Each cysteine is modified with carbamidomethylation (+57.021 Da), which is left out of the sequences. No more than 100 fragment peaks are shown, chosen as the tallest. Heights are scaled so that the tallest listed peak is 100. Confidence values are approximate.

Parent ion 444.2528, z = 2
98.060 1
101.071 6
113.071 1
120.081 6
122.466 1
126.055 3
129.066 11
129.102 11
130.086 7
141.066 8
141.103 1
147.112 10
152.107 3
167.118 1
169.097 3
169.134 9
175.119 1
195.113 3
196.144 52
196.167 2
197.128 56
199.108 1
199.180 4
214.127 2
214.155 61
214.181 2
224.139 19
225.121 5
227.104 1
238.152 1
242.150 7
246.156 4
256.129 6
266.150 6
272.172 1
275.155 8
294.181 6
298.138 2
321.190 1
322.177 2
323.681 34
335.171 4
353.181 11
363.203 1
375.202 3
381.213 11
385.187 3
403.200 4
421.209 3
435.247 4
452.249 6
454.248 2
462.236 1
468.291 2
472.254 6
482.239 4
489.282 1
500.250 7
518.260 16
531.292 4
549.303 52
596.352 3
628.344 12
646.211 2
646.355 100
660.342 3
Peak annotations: a1 101.07 | imm. F 120.08 | y1-H2O 129.10 | y1-NH3 130.09 | int(PA-CO) 141.10 | y1 147.11 | int(PP-CO) 167.12 | int(PA) 169.10 | int(PP) 195.11 | a2 214.16 | b2-H2O 224.14 | b2-NH3 225.12 | b2 242.15 | int(PAS) 256.13 | y5-H2O++ 266.15 | y5++ 275.16 | y2 294.18 | b3-H2O 321.19 | b3-NH3 322.18 | y6++ 323.68 | int(PPAS) 353.18 | y3-H2O 363.20 | y3 381.21 | int(PASF) 403.20 | prec-H2O++ 435.25 | y4 452.25 | b5-H2O 489.28 | int(PPASF) 500.25 | y5-H2O 531.29 | y5 549.30 | y6-H2O 628.34 | y6 646.36
Peptide: QLPPASFK (99%)
Share of listed intensity explained: 66% | Bond coverage: 6 of 7 | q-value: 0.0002 | Protein's organism: Cupriavidus metallidurans | Observed mass: 886.491 Da

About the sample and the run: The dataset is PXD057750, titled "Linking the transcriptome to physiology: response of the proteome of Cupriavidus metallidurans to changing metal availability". The sample comes from Cupriavidus metallidurans CH34. The peptides result from digestion with trypsin. Which instrument and fragmentation? Orbitrap Exploris 480 and HCD.